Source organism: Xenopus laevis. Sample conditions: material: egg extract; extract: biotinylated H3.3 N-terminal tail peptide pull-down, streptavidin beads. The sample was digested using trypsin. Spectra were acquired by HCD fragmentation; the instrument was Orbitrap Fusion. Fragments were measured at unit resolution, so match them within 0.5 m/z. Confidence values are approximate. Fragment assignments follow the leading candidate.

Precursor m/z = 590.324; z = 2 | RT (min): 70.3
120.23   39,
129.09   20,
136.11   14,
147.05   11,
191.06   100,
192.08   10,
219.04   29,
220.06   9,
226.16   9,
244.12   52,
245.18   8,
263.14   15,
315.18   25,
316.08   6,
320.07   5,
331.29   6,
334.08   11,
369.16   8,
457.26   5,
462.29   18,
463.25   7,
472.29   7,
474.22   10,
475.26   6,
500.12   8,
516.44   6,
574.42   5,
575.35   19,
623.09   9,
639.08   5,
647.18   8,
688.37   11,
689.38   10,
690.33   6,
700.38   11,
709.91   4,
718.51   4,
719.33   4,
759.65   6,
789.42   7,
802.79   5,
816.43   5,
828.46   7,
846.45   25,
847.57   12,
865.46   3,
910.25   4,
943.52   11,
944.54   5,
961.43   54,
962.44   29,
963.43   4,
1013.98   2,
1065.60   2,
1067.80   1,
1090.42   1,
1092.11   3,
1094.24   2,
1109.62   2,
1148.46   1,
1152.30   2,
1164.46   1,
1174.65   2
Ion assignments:
- y1 +K, 147.05
- y2 +P, 244.12
- y3 +A, 315.18
- y4 +F, 462.29
- y5 +L, 575.35
- y6 +I, 688.37
- y7 +T, 789.42
- y8 +G, 846.45
- y9 +D, 961.43
- b2 +AF, 219.04
- b3 +D, 334.08
- b7, 718.51
- b8 +F, 865.46
- y1-H2O, 129.09
- y2-H2O, 226.16
- y8-H2O, 828.46
- y9-H2O, 943.52
- y9-H2O++, 472.29
- b5-H2O, 474.22
- b7-H2O, 700.38
- a2, 191.06
- immonium F, 120.23
- y4 isotope, 463.25
- y8 isotope, 847.57
- y9 isotope, 962.44
Assignment: AFDGTILFAPK, 99%
PTMs: none; Theoretical neutral mass: 1178.6336 Da; Explained intensity: 72%; Backbone bonds with an ion: 9 of 10; Source protein: Piwi-like protein 1 (XELAEV_18014073mg, A0A974DSV2); Position in protein: 176-186; Neutral mass: 1178.633 Da; Residues whose order the peaks leave open: A1-F2